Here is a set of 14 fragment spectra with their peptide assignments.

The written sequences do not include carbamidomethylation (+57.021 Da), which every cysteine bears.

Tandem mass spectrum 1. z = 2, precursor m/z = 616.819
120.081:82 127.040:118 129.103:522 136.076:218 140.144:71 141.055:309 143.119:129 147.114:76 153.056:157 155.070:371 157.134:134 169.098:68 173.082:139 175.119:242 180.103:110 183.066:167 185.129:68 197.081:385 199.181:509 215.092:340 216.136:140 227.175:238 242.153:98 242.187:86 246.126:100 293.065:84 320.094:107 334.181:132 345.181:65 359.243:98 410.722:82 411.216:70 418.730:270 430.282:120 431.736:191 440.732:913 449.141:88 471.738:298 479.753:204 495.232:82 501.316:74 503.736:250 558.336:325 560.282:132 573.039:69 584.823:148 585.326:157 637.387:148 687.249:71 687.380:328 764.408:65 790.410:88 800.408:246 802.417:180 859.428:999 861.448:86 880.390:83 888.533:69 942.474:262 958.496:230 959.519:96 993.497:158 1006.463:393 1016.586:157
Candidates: {"LLM(ox)GDEGAAALR": "99%"}
Fragment annotation:
| m/z | ion |
|---|---|
| 175.119 | y1 |
| 359.243 | y3 |
| 430.282 | y4 |
| 501.316 | y5 |
| 558.336 | y6 |
| 687.380 | y7 |
| 802.417 | y8 |
| 859.428 | y9 |
| 1006.463 | y10 |
| 503.736 | y10^2 |
| 560.282 | y11^2 |
| 227.175 | b2 |
| 471.738 | y10-64^2 |
| 199.181 | a2 |
| 584.823 | precursor-64^2 |
| 320.094 | int(M(ox)GD) |
| 585.326 | precursor-64^2 iso1 |

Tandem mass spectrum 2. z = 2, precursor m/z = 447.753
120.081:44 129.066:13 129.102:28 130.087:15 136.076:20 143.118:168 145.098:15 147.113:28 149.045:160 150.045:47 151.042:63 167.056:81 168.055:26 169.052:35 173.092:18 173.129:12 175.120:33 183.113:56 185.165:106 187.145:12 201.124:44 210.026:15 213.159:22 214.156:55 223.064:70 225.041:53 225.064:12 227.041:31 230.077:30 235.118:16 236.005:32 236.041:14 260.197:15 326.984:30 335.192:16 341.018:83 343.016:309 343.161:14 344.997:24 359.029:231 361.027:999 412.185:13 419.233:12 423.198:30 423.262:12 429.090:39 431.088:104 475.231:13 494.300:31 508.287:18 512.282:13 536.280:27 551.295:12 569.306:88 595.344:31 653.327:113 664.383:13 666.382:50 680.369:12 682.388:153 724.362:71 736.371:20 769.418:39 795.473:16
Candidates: {"EVATAYLK": "90%"}
Fragment annotation:
| m/z | ion |
|---|---|
| 147.113 | y1 |
| 260.197 | y2 |
| 423.262 | y3 |
| 494.300 | y4 |
| 595.344 | y5 |
| 666.382 | y6 |
| 129.102 | y1-18 |
| 130.087 | y1-17 |
| 201.124 | a2 |
| 136.076 | imm Y |

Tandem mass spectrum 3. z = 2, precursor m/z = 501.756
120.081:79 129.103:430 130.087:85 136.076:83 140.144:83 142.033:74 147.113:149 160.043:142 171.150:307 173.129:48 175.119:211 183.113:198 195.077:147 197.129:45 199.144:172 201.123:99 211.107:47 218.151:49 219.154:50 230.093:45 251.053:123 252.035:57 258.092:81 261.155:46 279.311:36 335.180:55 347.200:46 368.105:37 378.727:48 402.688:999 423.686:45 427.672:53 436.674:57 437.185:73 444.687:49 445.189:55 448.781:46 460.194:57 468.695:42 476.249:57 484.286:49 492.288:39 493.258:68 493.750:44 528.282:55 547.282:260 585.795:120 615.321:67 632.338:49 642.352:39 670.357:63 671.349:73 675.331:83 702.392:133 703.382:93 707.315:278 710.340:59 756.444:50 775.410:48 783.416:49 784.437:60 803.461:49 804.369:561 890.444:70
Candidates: {"VVPCAEATR": "99%"}
Fragment annotation:
| m/z | ion |
|---|---|
| 175.119 | y1 |
| 347.200 | y3 |
| 476.249 | y4 |
| 547.282 | y5 |
| 707.315 | y6 |
| 804.369 | y7 |
| 402.688 | y7^2 |
| 199.144 | b2 |
| 171.150 | a2 |
| 197.129 | int(VP) |
| 258.092 | int(PC) |

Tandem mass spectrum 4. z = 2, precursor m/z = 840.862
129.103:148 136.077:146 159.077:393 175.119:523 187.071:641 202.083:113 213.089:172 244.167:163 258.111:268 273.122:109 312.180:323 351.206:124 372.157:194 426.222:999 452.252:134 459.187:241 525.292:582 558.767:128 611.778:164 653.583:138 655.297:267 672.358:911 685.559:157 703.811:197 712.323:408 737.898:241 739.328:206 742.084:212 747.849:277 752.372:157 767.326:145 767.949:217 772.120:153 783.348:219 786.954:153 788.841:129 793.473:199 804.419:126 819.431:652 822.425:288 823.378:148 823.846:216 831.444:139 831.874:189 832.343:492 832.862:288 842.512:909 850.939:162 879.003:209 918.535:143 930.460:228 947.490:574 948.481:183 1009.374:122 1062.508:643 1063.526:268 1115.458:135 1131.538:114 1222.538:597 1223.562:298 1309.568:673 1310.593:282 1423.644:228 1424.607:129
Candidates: {"DAANSCDQFFVNHR": "99%"}
Fragment annotation:
| m/z | ion |
|---|---|
| 175.119 | y1 |
| 312.180 | y2 |
| 426.222 | y3 |
| 525.292 | y4 |
| 672.358 | y5 |
| 819.431 | y6 |
| 947.490 | y7 |
| 1062.508 | y8 |
| 1222.538 | y9 |
| 611.778 | y9^2 |
| 1309.568 | y10 |
| 655.297 | y10^2 |
| 1423.644 | y11 |
| 712.323 | y11^2 |
| 747.849 | y12^2 |
| 783.348 | y13^2 |
| 187.071 | b2 |
| 258.111 | b3 |
| 372.157 | b4 |
| 459.187 | b5 |
| 1009.374 | b9 |
| 930.460 | y7-17 |
| 703.811 | y11-17^2 |
| 739.328 | y12-17^2 |
| 159.077 | a2 |
| 831.874 | precursor-18^2 |
| 832.343 | precursor-17^2 |
| 202.083 | int(NS) |
| 273.122 | int(ANS) |

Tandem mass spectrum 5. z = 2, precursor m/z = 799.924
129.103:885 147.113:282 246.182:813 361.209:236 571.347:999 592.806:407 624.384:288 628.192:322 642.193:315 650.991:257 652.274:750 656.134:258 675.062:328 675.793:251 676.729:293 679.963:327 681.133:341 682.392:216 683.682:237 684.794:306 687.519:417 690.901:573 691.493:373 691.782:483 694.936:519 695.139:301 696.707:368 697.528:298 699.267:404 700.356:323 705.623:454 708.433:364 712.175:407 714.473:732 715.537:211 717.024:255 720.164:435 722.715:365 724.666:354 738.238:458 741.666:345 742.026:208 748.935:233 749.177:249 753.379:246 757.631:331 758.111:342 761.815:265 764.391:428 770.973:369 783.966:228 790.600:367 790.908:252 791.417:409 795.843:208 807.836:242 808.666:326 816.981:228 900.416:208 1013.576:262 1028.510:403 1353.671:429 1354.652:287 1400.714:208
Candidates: {"AKGEAENEAKPIDVK": "99%"}
Fragment annotation:
| m/z | ion |
|---|---|
| 147.113 | y1 |
| 246.182 | y2 |
| 361.209 | y3 |
| 571.347 | y5 |
| 1013.576 | y9 |
| 700.356 | y13^2 |
| 764.391 | y14^2 |
| 900.416 | b9 |
| 1028.510 | b10 |
| 1353.671 | b13 |
| 129.103 | y1-18 |
| 790.908 | precursor-18^2 |
| 791.417 | precursor-17^2 |

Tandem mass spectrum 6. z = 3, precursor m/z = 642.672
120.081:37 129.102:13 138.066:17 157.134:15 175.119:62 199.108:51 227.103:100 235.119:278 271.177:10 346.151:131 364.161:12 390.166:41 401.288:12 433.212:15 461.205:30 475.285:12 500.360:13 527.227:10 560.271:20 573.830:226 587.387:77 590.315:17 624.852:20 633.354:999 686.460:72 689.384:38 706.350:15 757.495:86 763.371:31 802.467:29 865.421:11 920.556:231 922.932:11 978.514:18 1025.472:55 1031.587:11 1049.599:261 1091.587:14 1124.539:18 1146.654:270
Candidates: {"TRAETFGFDVIVDKAEK": "90%"}
Fragment annotation:
| m/z | ion |
|---|---|
| 475.285 | y4 |
| 590.315 | y5 |
| 689.384 | y6 |
| 802.467 | y7 |
| 706.350 | b6 |
| 763.371 | b7 |
| 1025.472 | b9 |
| 1124.539 | b10 |
| 129.102 | y1-18 |
| 120.081 | imm F |

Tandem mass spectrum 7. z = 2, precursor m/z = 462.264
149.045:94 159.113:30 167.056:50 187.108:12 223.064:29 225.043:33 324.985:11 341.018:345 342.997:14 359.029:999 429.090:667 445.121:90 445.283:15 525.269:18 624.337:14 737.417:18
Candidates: {"SVIVSSFGK": "90%"}
Fragment annotation:
| m/z | ion |
|---|---|
| 525.269 | y5 |
| 624.337 | y6 |
| 737.417 | y7 |
| 187.108 | b2 |
| 159.113 | a2 |

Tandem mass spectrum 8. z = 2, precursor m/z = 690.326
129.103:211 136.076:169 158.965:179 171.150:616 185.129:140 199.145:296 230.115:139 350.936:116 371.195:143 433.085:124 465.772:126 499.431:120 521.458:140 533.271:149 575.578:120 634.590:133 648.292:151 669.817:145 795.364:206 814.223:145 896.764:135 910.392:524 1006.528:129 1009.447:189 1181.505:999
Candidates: {"VVGDVDFDAASER": "99%"}
Fragment annotation:
| m/z | ion |
|---|---|
| 533.271 | y5 |
| 648.292 | y6 |
| 795.364 | y7 |
| 910.392 | y8 |
| 1009.447 | y9 |
| 1181.505 | y11 |
| 199.145 | b2 |
| 371.195 | b4 |
| 171.150 | a2 |
| 230.115 | int(AAS) |

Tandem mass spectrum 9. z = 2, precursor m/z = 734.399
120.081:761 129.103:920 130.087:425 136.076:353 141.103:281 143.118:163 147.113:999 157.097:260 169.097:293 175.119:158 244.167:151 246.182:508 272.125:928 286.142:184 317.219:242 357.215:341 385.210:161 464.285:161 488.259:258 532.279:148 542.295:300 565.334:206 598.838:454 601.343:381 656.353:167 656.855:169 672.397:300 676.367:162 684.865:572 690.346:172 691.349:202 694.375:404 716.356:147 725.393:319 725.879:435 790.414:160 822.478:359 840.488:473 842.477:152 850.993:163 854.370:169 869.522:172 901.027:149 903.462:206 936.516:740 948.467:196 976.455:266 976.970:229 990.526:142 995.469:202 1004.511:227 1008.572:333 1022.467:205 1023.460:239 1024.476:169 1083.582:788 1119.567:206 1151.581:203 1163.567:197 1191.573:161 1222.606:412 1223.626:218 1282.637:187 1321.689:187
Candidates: {"VGDLFNKETFAVK": "99%"}
Fragment annotation:
| m/z | ion |
|---|---|
| 147.113 | y1 |
| 246.182 | y2 |
| 317.219 | y3 |
| 464.285 | y4 |
| 565.334 | y5 |
| 694.375 | y6 |
| 822.478 | y7 |
| 936.516 | y8 |
| 1083.582 | y9 |
| 542.295 | y9^2 |
| 598.838 | y10^2 |
| 656.353 | y11^2 |
| 684.865 | y12^2 |
| 157.097 | b2 |
| 272.125 | b3 |
| 385.210 | b4 |
| 532.279 | b5 |
| 903.462 | b8 |
| 1004.511 | b9 |
| 1151.581 | b10 |
| 1222.606 | b11 |
| 1321.689 | b12 |
| 130.087 | y1-17 |
| 676.367 | y6-18 |
| 129.103 | a2 |
| 357.215 | a4 |
| 725.393 | precursor-18^2 |
| 725.879 | precursor-17^2 |
| 286.142 | int(GDL) |
| 120.081 | imm F |
| 656.855 | y11^2 iso1 |

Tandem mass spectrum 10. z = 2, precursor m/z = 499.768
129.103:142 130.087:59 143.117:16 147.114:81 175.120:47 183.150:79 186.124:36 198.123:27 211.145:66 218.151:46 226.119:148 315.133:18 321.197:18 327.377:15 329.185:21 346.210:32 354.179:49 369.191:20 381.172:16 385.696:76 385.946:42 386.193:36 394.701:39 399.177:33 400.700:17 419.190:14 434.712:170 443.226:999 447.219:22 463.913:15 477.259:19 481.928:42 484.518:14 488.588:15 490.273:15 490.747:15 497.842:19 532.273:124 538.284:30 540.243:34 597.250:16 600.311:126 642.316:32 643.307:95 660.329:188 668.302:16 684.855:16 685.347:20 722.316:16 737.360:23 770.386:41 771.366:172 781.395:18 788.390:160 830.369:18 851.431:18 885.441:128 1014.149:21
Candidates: {"LPQQGEQAK": "99%"}
Fragment annotation:
| m/z | ion |
|---|---|
| 147.114 | y1 |
| 218.151 | y2 |
| 346.210 | y3 |
| 532.273 | y5 |
| 660.329 | y6 |
| 788.390 | y7 |
| 394.701 | y7^2 |
| 885.441 | y8 |
| 443.226 | y8^2 |
| 211.145 | b2 |
| 781.395 | b7 |
| 129.103 | y1-18 |
| 130.087 | y1-17 |
| 329.185 | y3-17 |
| 642.316 | y6-18 |
| 643.307 | y6-17 |
| 770.386 | y7-18 |
| 771.366 | y7-17 |
| 385.696 | y7-18^2 |
| 434.712 | y8-17^2 |
| 321.197 | b3-18 |
| 183.150 | a2 |
| 198.123 | int(PQ-28) |
| 226.119 | int(PQ) |
| 315.133 | int(QGE) |
| 354.179 | int(PQQ) |
| 540.243 | int(PQQGE) |
| 668.302 | int(PQQGEQ) |

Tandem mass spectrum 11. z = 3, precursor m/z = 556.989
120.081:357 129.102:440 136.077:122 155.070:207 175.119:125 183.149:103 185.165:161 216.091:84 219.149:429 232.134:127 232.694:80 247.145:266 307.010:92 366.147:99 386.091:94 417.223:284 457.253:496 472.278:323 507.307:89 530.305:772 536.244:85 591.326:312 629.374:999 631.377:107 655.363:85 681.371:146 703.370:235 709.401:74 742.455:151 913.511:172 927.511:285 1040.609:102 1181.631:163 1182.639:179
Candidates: {"VFIKPGNGNIVINQR": "99%"}
Fragment annotation:
| m/z | ion |
|---|---|
| 175.119 | y1 |
| 417.223 | y3 |
| 530.305 | y4 |
| 629.374 | y5 |
| 742.455 | y6 |
| 913.511 | y8 |
| 1181.631 | y11 |
| 591.326 | y11^2 |
| 655.363 | y12^2 |
| 247.145 | b2 |
| 927.511 | b9 |
| 1040.609 | b10 |
| 219.149 | a2 |
| 120.081 | imm F |
| 1182.639 | y11 iso1 |

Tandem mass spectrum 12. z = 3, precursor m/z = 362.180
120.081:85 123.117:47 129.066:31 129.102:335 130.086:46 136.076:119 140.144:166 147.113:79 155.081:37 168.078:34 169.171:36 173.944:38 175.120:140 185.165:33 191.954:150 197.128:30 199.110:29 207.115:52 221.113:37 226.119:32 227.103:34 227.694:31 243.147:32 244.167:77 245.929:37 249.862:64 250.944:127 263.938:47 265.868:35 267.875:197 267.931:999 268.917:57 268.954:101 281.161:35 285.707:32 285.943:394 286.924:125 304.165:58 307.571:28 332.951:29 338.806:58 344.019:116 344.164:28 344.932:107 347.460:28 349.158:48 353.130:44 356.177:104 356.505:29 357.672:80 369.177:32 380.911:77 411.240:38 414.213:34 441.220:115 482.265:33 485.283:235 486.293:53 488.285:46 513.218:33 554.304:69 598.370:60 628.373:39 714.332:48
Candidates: {"QELCLHER": "90%"}
Fragment annotation:
| m/z | ion |
|---|---|
| 175.120 | y1 |
| 304.165 | y2 |
| 441.220 | y3 |
| 221.113 | y3^2 |
| 554.304 | y4 |
| 714.332 | y5 |
| 357.672 | y5^2 |
| 414.213 | y6^2 |
| 349.158 | y5-17^2 |
| 513.218 | b4-18 |
| 356.177 | precursor-18^3 |
| 356.505 | precursor-17^3 |

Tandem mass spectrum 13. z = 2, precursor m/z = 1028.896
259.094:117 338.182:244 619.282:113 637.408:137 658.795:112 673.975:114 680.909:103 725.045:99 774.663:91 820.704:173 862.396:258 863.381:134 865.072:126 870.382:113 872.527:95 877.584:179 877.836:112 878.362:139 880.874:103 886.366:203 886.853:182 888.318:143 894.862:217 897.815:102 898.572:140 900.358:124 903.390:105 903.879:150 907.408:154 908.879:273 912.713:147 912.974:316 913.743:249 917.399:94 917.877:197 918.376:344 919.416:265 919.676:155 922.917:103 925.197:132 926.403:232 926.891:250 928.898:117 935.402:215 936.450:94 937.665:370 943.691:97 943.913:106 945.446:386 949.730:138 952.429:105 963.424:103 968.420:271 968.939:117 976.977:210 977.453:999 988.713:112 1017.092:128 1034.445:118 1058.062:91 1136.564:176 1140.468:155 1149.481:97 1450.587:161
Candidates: {"REDFANETADDADAGDSEE": "90%"}
Fragment annotation:
| m/z | ion |
|---|---|
| 619.282 | b5 |
| 963.424 | b8 |
| 1034.445 | b9 |
| 1149.481 | b10 |
| 1450.587 | b13 |
| 259.094 | y2-18 |

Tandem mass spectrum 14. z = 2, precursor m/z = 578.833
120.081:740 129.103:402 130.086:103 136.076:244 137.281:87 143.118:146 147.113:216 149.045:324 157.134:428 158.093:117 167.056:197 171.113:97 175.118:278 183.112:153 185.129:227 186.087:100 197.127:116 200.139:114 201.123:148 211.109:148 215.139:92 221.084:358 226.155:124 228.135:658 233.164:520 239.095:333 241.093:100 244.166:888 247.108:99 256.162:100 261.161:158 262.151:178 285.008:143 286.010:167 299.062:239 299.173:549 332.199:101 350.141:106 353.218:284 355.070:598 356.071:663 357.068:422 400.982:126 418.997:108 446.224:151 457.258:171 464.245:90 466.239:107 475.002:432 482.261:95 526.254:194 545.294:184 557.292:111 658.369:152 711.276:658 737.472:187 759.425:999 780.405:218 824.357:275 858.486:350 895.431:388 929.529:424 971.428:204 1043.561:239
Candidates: {"LNAVTIVSDPK": "99%"}
Fragment annotation:
| m/z | ion |
|---|---|
| 147.113 | y1 |
| 244.166 | y2 |
| 446.224 | y4 |
| 545.294 | y5 |
| 658.369 | y6 |
| 759.425 | y7 |
| 858.486 | y8 |
| 929.529 | y9 |
| 1043.561 | y10 |
| 228.135 | b2 |
| 299.173 | b3 |
| 129.103 | y1-18 |
| 130.086 | y1-17 |
| 226.155 | y2-18 |
| 211.109 | b2-17 |
| 482.261 | b5-17 |
| 200.139 | a2 |

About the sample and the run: The enzyme used for digestion was trypsin. Fragmentation by HCD; spectra measured on LTQ Orbitrap Elite.